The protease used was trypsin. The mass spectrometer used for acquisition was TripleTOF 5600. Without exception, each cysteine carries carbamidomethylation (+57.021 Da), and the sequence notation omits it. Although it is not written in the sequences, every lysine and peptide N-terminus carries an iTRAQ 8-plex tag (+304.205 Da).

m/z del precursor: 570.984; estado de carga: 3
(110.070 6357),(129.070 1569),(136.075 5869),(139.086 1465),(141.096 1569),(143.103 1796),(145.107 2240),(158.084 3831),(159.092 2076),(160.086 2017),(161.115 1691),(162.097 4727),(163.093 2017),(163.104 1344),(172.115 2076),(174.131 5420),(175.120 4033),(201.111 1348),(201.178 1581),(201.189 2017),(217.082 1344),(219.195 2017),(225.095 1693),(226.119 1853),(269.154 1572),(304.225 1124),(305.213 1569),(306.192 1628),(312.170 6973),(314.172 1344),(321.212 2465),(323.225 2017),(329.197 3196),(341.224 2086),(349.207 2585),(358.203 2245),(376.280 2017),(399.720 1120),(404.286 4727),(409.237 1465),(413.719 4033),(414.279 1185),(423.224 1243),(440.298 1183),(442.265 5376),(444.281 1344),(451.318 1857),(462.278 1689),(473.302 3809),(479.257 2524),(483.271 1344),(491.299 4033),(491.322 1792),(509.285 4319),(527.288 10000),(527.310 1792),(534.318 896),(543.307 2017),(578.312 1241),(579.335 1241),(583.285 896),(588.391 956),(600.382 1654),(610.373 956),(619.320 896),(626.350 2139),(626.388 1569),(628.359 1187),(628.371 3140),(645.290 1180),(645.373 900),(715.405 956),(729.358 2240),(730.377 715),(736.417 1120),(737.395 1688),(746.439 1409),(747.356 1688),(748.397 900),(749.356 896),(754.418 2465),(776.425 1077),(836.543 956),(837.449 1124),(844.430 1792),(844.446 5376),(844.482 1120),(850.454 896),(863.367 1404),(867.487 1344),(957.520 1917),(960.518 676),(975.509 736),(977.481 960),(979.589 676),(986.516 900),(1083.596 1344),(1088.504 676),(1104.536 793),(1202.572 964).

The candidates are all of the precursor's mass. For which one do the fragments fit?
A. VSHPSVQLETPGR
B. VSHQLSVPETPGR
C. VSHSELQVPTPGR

Answer: C

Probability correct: 99%
Annotation:
mz,ion
527.288,y5+
312.170,y3-NH3+
110.070,H immonium
844.446,b5+
404.286,b1+
509.285,y5-H2O+
175.120,y1+
413.719,b5-H2O++
473.302,b2-H2O+
329.197,y3+
628.371,b3+
349.207,b4-H2O++
754.418,y7+
358.203,b4++
626.350,y6+
376.280,a1+
543.307,b7++
957.520,b6+
491.322,b2+
737.395,y7-NH3+
600.382,a3+
305.213,whole tag
867.487,y8+
1083.596,y10+
736.417,y7-H2O+
610.373,b3-H2O+
715.405,b4+